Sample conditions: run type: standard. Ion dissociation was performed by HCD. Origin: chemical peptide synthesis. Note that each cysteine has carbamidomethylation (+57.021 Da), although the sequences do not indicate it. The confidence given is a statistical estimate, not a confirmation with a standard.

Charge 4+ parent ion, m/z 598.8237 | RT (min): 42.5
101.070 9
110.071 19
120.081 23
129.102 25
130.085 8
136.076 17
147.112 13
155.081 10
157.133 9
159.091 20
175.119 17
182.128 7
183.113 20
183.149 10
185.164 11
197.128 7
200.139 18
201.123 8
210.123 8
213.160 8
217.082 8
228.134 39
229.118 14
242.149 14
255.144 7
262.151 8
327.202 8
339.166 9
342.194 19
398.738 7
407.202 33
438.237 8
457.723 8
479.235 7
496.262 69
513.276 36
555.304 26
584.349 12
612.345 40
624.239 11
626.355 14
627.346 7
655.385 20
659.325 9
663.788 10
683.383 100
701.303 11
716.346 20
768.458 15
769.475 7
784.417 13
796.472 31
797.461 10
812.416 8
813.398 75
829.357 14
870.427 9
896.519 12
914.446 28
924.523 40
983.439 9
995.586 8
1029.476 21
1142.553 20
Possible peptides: {"RGGLEVALQVQVLDTPGYPHSR": 0.99}
Modified residues: none
Precursor error: -0.1 ppm
Bonds covered: 14 of 21
Precursor neutral mass: 2391.266 Da
Interpreted peaks: 101.070 = immonium Q; 110.071 = immonium H; 136.076 = immonium Y; 155.081 = internal PG; 175.119 = y1; 185.164 = internal VL-CO; 200.139 = internal QV-CO; 201.123 = internal EV-CO; 213.160 = internal VL; 217.082 = internal DT; 228.134 = internal QV; 229.118 = internal EV; 242.149 = internal LQ; 262.151 = y2; 327.202 = internal VQV; 342.194 = b7^2+; 398.738 = b8^2+; 407.202 = y7^2+; 457.723 = y8^2+; 479.235 = y4-NH3; 496.262 = y4; 513.276 = b5; 584.349 = a6; 612.345 = b6; 627.346 = y17^3+; 655.385 = a7; 659.325 = y5; 683.383 = b7; 716.346 = y6; 796.472 = b8; 813.398 = y7; 914.446 = y8; 924.523 = b9; 1029.476 = y9; 1142.553 = y10